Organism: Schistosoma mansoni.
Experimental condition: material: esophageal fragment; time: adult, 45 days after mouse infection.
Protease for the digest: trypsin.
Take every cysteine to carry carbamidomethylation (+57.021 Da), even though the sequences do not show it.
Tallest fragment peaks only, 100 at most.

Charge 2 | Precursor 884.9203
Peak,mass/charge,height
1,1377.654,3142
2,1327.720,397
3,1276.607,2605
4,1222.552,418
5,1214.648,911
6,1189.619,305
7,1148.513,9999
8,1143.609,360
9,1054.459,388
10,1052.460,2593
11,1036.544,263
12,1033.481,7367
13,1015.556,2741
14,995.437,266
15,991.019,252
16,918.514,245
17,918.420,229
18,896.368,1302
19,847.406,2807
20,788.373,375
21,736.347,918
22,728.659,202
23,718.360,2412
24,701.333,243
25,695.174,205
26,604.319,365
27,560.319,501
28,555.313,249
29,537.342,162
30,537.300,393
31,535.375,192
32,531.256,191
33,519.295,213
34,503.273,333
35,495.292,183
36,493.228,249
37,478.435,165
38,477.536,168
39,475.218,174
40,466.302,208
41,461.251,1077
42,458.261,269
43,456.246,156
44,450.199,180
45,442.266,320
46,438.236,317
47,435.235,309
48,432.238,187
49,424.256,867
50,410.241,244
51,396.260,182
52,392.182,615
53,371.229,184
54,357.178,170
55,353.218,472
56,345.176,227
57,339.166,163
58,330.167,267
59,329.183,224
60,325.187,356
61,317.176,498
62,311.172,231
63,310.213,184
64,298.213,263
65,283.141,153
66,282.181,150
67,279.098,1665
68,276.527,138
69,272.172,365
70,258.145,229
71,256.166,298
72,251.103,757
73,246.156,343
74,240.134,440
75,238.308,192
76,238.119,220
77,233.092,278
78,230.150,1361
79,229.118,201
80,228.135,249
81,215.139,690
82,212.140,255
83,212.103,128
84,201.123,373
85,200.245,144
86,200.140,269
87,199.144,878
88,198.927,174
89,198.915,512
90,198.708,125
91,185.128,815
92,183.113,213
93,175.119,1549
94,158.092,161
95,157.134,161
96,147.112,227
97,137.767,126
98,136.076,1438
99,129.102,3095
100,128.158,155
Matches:
1. YDITKDWENTAWAR	near certain
Modifications: none
Formula: C80H113N21O25
Precursor error: +2.5 ppm
Matched intensity: 58%
Cleavages seen: 12 of 13
Species: Schistosoma mansoni
Neutral mass: 1767.826 Da
Stretches of unproven order: Y1-D2
What each peak is:
- immonium Y, 136.076
- y1-NH3, 158.092
- y1, 175.119
- internal-DI-CO, 201.123
- internal-TK-H2O, 212.140
- internal-IT, 215.139
- internal-DI, 229.118
- internal-TK, 230.150
- y2, 246.156
- a2, 251.103
- b2, 279.098
- internal-DIT, 330.167
- internal-TKD, 345.176
- b3, 392.182
- y3, 432.238
- internal-DITK, 458.261
- b4-H2O, 475.218
- b4, 493.228
- y4, 503.273
- internal-TKDW, 531.256
- y5, 604.319
- y6-NH3, 701.333
- y6, 718.360
- b6, 736.347
- y7, 847.406
- y8, 1033.481
- y9, 1148.513
- y10, 1276.607
- y11, 1377.654
Further peaks fit a co-eluting peptide: LAASVLAQPSATVVWQK, charge 2, m/z 885.00; its peaks: y1 147.112, b2 185.128, b3 256.166, b5 442.266, y3 461.251, y4 560.319, y9 1015.556, y10 1143.609, y11 1214.648